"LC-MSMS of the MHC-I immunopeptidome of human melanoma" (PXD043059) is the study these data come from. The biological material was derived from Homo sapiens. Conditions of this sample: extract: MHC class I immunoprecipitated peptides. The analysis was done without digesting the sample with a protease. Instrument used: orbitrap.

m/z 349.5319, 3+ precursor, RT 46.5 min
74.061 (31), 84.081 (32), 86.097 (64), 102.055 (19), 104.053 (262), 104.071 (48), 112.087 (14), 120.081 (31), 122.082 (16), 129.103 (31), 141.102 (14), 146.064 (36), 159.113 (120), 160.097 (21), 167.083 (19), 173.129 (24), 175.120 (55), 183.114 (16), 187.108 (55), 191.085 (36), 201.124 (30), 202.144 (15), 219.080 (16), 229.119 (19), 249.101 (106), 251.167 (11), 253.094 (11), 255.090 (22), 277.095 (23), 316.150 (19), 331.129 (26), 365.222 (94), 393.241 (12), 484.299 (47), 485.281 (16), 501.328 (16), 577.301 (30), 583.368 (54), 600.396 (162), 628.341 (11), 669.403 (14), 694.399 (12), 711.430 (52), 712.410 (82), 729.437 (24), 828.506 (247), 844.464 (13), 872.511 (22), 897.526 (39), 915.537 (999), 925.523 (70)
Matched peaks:
915.537	y8
104.053	immonium M
828.506	y7
600.396	y5
159.113	internal-SV-CO
365.222	y6++
712.410	y6-NH3
86.097	immonium L/I
187.108	internal-SV
175.120	y1
583.368	y5-NH3
711.430	y6-H2O
484.299	y4-NH3
897.526	y8-H2O
191.085	a2
201.124	internal-VE-CO
729.437	y6
102.055	immonium E
316.150	internal-SVE
229.119	internal-VE
501.328	y4
219.080	b2
112.087	immonium R-NH3
251.167	y4++
Best candidate: MSVEVGRLR 99%
Calculated mass: 1045.5702 Da; Precursor error: +3.5 ppm; Backbone bonds with an ion: 6 of 8; Source protein: Dynactin subunit 1 (DCTN1, Q14203); Species: Homo sapiens; Observed mass: 1045.574 Da; Order not shown by the fragments: G6-L8